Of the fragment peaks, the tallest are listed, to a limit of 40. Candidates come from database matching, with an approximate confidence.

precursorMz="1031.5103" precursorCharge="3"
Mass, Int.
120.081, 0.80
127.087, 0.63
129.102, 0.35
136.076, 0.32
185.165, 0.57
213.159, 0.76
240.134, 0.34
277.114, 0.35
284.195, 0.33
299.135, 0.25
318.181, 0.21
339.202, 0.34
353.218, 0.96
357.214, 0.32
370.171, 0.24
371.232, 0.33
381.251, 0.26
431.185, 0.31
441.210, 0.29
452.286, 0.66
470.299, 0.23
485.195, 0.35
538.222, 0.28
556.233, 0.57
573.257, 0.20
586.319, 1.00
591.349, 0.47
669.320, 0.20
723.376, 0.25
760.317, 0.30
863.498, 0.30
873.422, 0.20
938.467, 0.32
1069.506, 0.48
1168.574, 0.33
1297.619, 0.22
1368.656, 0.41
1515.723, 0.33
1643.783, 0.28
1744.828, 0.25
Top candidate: no reliable match
Observed mass: 3091.509 Da

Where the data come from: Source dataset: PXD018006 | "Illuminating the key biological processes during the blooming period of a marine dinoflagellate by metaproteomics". The biological material was derived from Prorocentrum donghaiense. Recorded for this sample: material: cells (field phytoplankton); setting: coastal sea, dinoflagellate bloom area; extract: tryptic peptides, high-pH reversed-phase fraction. Protein digestion was performed with trypsin. Acquisition: HCD on Q Exactive HF.